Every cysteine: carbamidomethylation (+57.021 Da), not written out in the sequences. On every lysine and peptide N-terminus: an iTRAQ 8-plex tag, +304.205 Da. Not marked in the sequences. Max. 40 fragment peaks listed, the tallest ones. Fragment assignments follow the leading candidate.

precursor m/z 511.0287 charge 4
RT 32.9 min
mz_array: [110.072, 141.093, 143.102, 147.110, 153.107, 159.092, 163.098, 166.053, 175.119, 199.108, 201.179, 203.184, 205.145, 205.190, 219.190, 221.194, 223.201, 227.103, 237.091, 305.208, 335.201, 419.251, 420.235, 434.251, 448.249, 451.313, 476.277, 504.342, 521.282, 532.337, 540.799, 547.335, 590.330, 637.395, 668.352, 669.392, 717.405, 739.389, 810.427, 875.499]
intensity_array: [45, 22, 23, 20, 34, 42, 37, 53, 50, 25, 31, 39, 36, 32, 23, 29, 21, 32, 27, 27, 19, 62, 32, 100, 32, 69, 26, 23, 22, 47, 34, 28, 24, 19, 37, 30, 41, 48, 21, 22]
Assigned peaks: 434.25: b_1 | 175.12: y_1 | 540.80: y_6++ | 547.34: b_2 | 305.21: tag ion | 476.28: y_5++ | 590.33: y_7++
Peptide matches:
1. ELEGEVESEQKR	99%
PTMs: only the fixed ones
Precursor error: -4.5 ppm
Cleavages seen: 6 of 11
Precursor neutral mass: 2040.086 Da

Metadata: Sample organism: Sus scrofa domesticus. Recorded for this sample: run type: fraction series; strain: Duroc x Landrace x Large White crossbred; material: longissimus dorsi skeletal muscle; multiplexed diets: control (1.31% lysine), lysine deficiency (0.83% lysine), lysine rescue, pooled reference; fraction: 8. The sample was digested using trypsin. Instrument: Orbitrap Fusion, HCD.